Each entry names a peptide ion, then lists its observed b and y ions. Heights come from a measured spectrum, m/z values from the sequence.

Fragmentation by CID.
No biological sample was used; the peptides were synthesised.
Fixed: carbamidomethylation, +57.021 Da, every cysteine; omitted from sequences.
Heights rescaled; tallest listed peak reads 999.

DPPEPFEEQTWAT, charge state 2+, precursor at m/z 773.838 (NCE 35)
(439.182 | 999) [b4]
(683.304 | 982) [b6]
(1170.495 | 895) [b10]
(735.331 | 832) [y6]
(1356.574 | 748) [b11]
(1108.495 | 713) [y9]
(377.182 | 707) [y3]
(812.346 | 515) [b7]
(941.389 | 476) [b8]
(606.288 | 456) [y5]
(1069.447 | 380) [b9]
(1011.442 | 304) [y8]
(478.230 | 284) [y4]
(536.235 | 211) [b5]
(864.373 | 178) [y7]
(310.140 | 98) [b3]
(1237.537 | 74) [y10]
(1427.611 | 41) [b12]
(1334.590 | 29) [y11]

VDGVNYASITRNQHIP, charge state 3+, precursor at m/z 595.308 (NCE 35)
(785.410 | 999) [y14 2+]
(707.365 | 796) [y12 2+]
(978.548 | 605) [y8]
(489.778 | 575) [y8 2+]
(865.464 | 473) [y7]
(842.924 | 378) [y15 2+]
(650.344 | 366) [y11 2+]
(834.926 | 340) [b15 2+]
(568.812 | 178) [y10 2+]
(778.384 | 156) [b14 2+]
(533.294 | 80) [y9 2+]
(215.103 | 55) [b2]
(494.272 | 47) [y4]
(272.124 | 40) [b3]
(433.236 | 39) [y7 2+]
(371.193 | 31) [b4]
(764.416 | 31) [y6]
(485.235 | 30) [b5]
(648.299 | 19) [b6]
(229.155 | 15) [y2]
(709.855 | 15) [b13 2+]
(719.336 | 13) [b7]
(806.368 | 12) [b8]
(608.315 | 9) [y5]
(919.452 | 8) [b9]
(645.826 | 6) [b12 2+]
(382.712 | 5) [y6 2+]
(366.214 | 5) [y3]
(1176.601 | 2) [b11]
(1136.617 | 1) [y10]
(1020.500 | 1) [b10]

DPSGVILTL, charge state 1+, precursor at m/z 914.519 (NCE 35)
(783.425 | 999) [b8]
(682.377 | 998) [b7]
(569.293 | 443) [b6]
(456.209 | 182) [b5]
(357.140 | 21) [b4]
(459.318 | 16) [y4]
(799.492 | 14) [y8]
(702.440 | 13) [y7]
(615.408 | 8) [y6]
(558.386 | 4) [y5]
(346.234 | 3) [y3]
(300.119 | 2) [b3]

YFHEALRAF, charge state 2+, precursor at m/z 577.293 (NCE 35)
(422.227 | 999) [y7 2+]
(706.388 | 259) [y6]
(494.754 | 165) [b8 2+]
(448.198 | 142) [b3]
(843.447 | 136) [y7]
(459.235 | 112) [b7 2+]
(495.761 | 92) [y8 2+]
(506.309 | 67) [y4]
(393.224 | 63) [y3]
(761.362 | 43) [b6]
(648.278 | 39) [b5]
(311.139 | 17) [b2]
(988.500 | 15) [b8]
(917.463 | 14) [b7]
(237.123 | 7) [y2]
(166.086 | 6) [y1]
(990.516 | 2) [y8]
(381.184 | 1) [b6 2+]
(353.698 | 1) [y6 2+]
(253.658 | 1) [y4 2+]
(577.241 | 1) [b4]
(577.346 | 1) [y5]
(289.124 | 1) [b4 2+]
(289.176 | 1) [y5 2+]

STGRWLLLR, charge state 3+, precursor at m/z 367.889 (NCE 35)
(457.290 | 999) [y7 2+]
(401.287 | 158) [y3]
(189.087 | 128) [b2]
(507.814 | 108) [y8 2+]
(351.190 | 92) [b6 2+]
(288.203 | 59) [y2]
(402.210 | 37) [b4]
(407.732 | 20) [b7 2+]
(201.147 | 20) [y3 2+]
(201.608 | 20) [b4 2+]
(514.371 | 19) [y4]
(428.779 | 17) [y6 2+]
(175.119 | 14) [y1]
(257.689 | 13) [y4 2+]
(294.648 | 12) [b5 2+]
(701.373 | 9) [b6]
(588.289 | 7) [b5]
(246.108 | 7) [b3]
(464.274 | 5) [b8 2+]
(700.450 | 1) [y5]

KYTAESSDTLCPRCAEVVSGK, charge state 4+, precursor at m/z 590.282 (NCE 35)
(631.803 | 999) [y11 2+]
(632.293 | 999) [y17 3+]
(551.787 | 776) [y10 2+]
(688.345 | 512) [y12 2+]
(738.869 | 451) [y13 2+]
(796.382 | 339) [y14 2+]
(492.915 | 217) [y13 3+]
(492.219 | 189) [b9 2+]
(738.005 | 176) [b20 3+]
(628.777 | 176) [b11 2+]
(548.761 | 162) [b10 2+]
(839.898 | 145) [y15 2+]
(680.325 | 118) [b6]
(689.383 | 100) [y7]
(689.654 | 100) [y19 3+]
(459.232 | 90) [y12 3+]
(531.257 | 90) [y14 3+]
(560.268 | 90) [y15 3+]
(441.696 | 89) [b8 2+]
(464.250 | 84) [b4]
(421.538 | 76) [y11 3+]
(767.357 | 69) [b7]
(883.414 | 67) [y16 2+]
(580.927 | 61) [b15 3+]
(489.303 | 56) [y5]
(618.346 | 56) [y6]
(983.432 | 54) [b9]
(983.454 | 54) [y18 2+]
(882.384 | 53) [b8]
(368.194 | 52) [y10 3+]
(593.293 | 51) [b5]
(390.235 | 48) [y4]
(689.987 | 45) [b18 3+]
(935.409 | 43) [b16 2+]
(656.965 | 36) [b17 3+]
(393.213 | 35) [b3]
(292.166 | 32) [b2]
(297.150 | 31) [b5 2+]
(755.354 | 21) [b13 2+]
(835.369 | 20) [b14 2+]
(503.905 | 20) [b13 3+]
(291.166 | 18) [y3]
(1034.477 | 17) [b18 2+]
(425.210 | 14) [y8 2+]
(1096.516 | 13) [b10]
(503.261 | 12) [y9 2+]
(384.182 | 12) [b7 2+]
(245.155 | 10) [y5 2+]
(197.110 | 10) [b3 2+]
(870.888 | 10) [b15 2+]
(677.303 | 9) [b12 2+]
(849.413 | 9) [y8]
(345.195 | 6) [y7 2+]
(1005.515 | 4) [y9]
(1256.546 | 3) [b11]
(204.134 | 1) [y2]
(589.278 | 1) [y16 3+]
(1106.504 | 1) [b20 2+]
(232.629 | 1) [b4 2+]

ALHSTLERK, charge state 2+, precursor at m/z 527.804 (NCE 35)
(510.267 | 999) [b5]
(435.743 | 897) [y7 2+]
(454.751 | 391) [b8 2+]
(733.420 | 282) [y6]
(752.394 | 239) [b7]
(322.187 | 206) [b3]
(492.285 | 194) [y8 2+]
(545.341 | 181) [y4]
(303.214 | 154) [y2]
(646.388 | 141) [y5]
(908.495 | 122) [b8]
(432.257 | 113) [y3]
(409.219 | 70) [b4]
(870.479 | 56) [y7]
(376.701 | 55) [b7 2+]
(185.128 | 46) [b2]
(623.351 | 44) [b6]
(367.214 | 42) [y6 2+]
(312.179 | 36) [b6 2+]
(273.174 | 20) [y4 2+]
(205.113 | 16) [b4 2+]
(983.563 | 4) [y8]

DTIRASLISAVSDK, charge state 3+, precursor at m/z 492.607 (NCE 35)
(606.309 | 999) [y6]
(435.756 | 777) [b8 2+]
(757.420 | 493) [b7]
(448.240 | 453) [y4]
(379.214 | 314) [b7 2+]
(479.272 | 312) [b9 2+]
(360.200 | 274) [y7 2+]
(519.277 | 273) [y5]
(303.658 | 236) [y6 2+]
(719.393 | 208) [y7]
(630.370 | 200) [y12 2+]
(514.790 | 187) [b10 2+]
(607.841 | 159) [b12 2+]
(870.504 | 154) [b8]
(349.172 | 150) [y3]
(564.325 | 113) [b11 2+]
(644.336 | 71) [b6]
(573.828 | 57) [y11 2+]
(416.742 | 45) [y8 2+]
(460.258 | 43) [y9 2+]
(322.672 | 37) [b6 2+]
(217.082 | 33) [b2]
(665.354 | 32) [b13 2+]
(262.140 | 30) [y2]
(557.304 | 30) [b5]
(832.477 | 25) [y8]
(260.142 | 19) [y5 2+]
(680.893 | 13) [y13 2+]
(1028.573 | 12) [b10]
(147.113 | 10) [y1]
(957.536 | 9) [b9]
(486.267 | 8) [b4]
(279.156 | 7) [b5 2+]
(330.166 | 6) [b3]
(224.624 | 4) [y4 2+]
(175.090 | 2) [y3 2+]
(919.509 | 2) [y9]
(990.547 | 1) [y10]
(495.777 | 1) [y10 2+]
(1146.648 | 1) [y11]

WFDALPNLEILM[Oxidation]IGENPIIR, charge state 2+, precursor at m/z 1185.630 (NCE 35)
(1737.957 | 999) [y15]
(798.447 | 483) [y7]
(498.340 | 223) [y4]
(1171.650 | 207) [y10]
(1284.734 | 190) [y11]
(1058.566 | 185) [y9]
(633.303 | 170) [b5]
(1572.813 | 165) [b13]
(869.482 | 152) [y15 2+]
(911.531 | 140) [y8]
(1413.777 | 128) [y12]
(612.383 | 128) [y5]
(1629.834 | 106) [b14]
(1086.526 | 88) [b9]
(1019.056 | 71) [y18 2+]
(1872.920 | 66) [b16]
(961.543 | 65) [y17 2+]
(844.399 | 52) [b7]
(1459.729 | 48) [b12]
(1851.041 | 42) [y16]
(520.219 | 37) [b4]
(741.425 | 28) [y6]
(1640.904 | 26) [y14]
(334.155 | 20) [b2]
(1758.877 | 17) [b15]
(1526.861 | 14) [y13]
(586.329 | 12) [y10 2+]
(1969.973 | 11) [b17]

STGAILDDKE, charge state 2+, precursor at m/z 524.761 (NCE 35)
(619.293 | 999) [y5]
(860.436 | 660) [y8]
(506.209 | 613) [y4]
(732.377 | 510) [y6]
(430.230 | 397) [b5]
(901.463 | 344) [b9]
(317.146 | 240) [b4]
(543.314 | 156) [b6]
(391.182 | 154) [y3]
(189.087 | 127) [b2]
(658.341 | 112) [b7]
(402.211 | 107) [y7 2+]
(773.368 | 77) [b8]
(803.415 | 73) [y7]
(451.235 | 69) [b9 2+]
(276.155 | 58) [y2]
(246.108 | 51) [b3]
(481.245 | 41) [y9 2+]
(366.692 | 24) [y6 2+]
(148.060 | 10) [y1]
(961.484 | 6) [y9]
(310.150 | 4) [y5 2+]

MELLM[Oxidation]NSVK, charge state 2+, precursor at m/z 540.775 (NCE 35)
(820.460 | 999) [y7]
(707.376 | 427) [y6]
(261.090 | 401) [b2]
(594.292 | 260) [y5]
(374.174 | 207) [b3]
(949.502 | 137) [y8]
(410.733 | 115) [y7 2+]
(447.256 | 108) [y4]
(487.258 | 70) [b4]
(934.437 | 49) [b8]
(634.294 | 41) [b5]
(475.255 | 40) [y8 2+]
(333.213 | 24) [y3]
(835.369 | 16) [b7]
(246.181 | 16) [y2]
(748.337 | 14) [b6]
(354.191 | 3) [y6 2+]
(297.649 | 3) [y5 2+]
(224.132 | 1) [y4 2+]

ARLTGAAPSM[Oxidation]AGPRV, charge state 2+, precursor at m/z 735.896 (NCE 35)
(830.419 | 999) [y8]
(677.356 | 760) [b14 2+]
(641.373 | 751) [b7]
(1197.604 | 542) [b13]
(1243.646 | 499) [y13]
(700.377 | 471) [y14 2+]
(901.456 | 413) [y9]
(1029.515 | 311) [y11]
(499.299 | 293) [y5]
(972.493 | 289) [y10]
(570.336 | 281) [b6]
(1100.552 | 270) [b12]
(1043.530 | 242) [b11]
(1130.562 | 228) [y12]
(341.230 | 186) [b3]
(646.334 | 181) [y6]
(428.262 | 165) [y4]
(442.277 | 142) [b4]
(228.146 | 121) [b2]
(825.458 | 110) [b9]
(367.187 | 107) [y7 2+]
(371.240 | 83) [y3]
(274.187 | 56) [y2]
(622.327 | 45) [y13 2+]
(515.261 | 44) [y11 2+]
(522.269 | 31) [b11 2+]
(415.713 | 31) [y8 2+]
(738.426 | 24) [b8]
(451.232 | 23) [y9 2+]
(550.779 | 14) [b12 2+]
(413.233 | 4) [b9 2+]
(321.190 | 4) [b7 2+]

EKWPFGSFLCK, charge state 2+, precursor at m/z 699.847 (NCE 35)
(955.471 | 999) [y8]
(444.224 | 406) [b3]
(1141.550 | 289) [y9]
(571.279 | 178) [y9 2+]
(635.326 | 93) [y10 2+]
(711.349 | 76) [y6]
(654.328 | 53) [y5]
(258.145 | 44) [b2]
(858.418 | 40) [y7]
(567.296 | 40) [y4]
(1252.582 | 35) [b10]
(688.345 | 26) [b5]
(307.143 | 24) [y2]
(626.795 | 20) [b10 2+]
(1092.551 | 16) [b9]
(478.239 | 16) [y8 2+]
(541.277 | 13) [b4]
(546.779 | 12) [b9 2+]
(420.228 | 12) [y3]
(979.467 | 10) [b8]
(745.367 | 8) [b6]
(1269.645 | 8) [y10]
(490.237 | 7) [b8 2+]
(832.399 | 7) [b7]
(356.178 | 6) [y6 2+]
(416.703 | 6) [b7 2+]
(373.187 | 6) [b6 2+]

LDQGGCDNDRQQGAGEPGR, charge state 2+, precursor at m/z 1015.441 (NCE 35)
(901.385 | 999) [y17 2+]
(642.806 | 502) [y12 2+]
(643.316 | 502) [y7]
(1055.534 | 305) [y10]
(528.271 | 194) [y10 2+]
(1701.688 | 192) [b16]
(329.193 | 188) [y3]
(975.347 | 152) [b9]
(899.433 | 142) [y9]
(1284.604 | 100) [y12]
(746.277 | 47) [b7]
(837.356 | 43) [y16 2+]
(515.257 | 42) [y5]
(808.845 | 39) [y15 2+]
(771.374 | 39) [y8]
(700.319 | 34) [y13 2+]
(1131.448 | 30) [b10]
(586.294 | 27) [y6]
(1387.566 | 27) [b12]
(1515.624 | 19) [b14]
(928.385 | 18) [b18 2+]
(780.334 | 17) [y14 2+]
(1259.507 | 13) [b11]
(1855.762 | 12) [b18]
(860.320 | 12) [b8]
(1572.646 | 12) [b15]
(1444.587 | 10) [b13]
(458.236 | 9) [y4]
(1673.704 | 7) [y16]
(1170.561 | 7) [y11]
(414.198 | 6) [b4]
(631.250 | 5) [b6]
(471.220 | 5) [b5]
(357.177 | 3) [b3]
(1399.631 | 3) [y13]
(851.348 | 3) [b16 2+]
(566.228 | 2) [b10 2+]
(758.316 | 2) [b14 2+]
(694.286 | 2) [b12 2+]
(722.797 | 2) [b13 2+]
(1798.741 | 1) [b17]
(1616.683 | 1) [y15]
(450.220 | 1) [y9 2+]
(630.257 | 1) [b11 2+]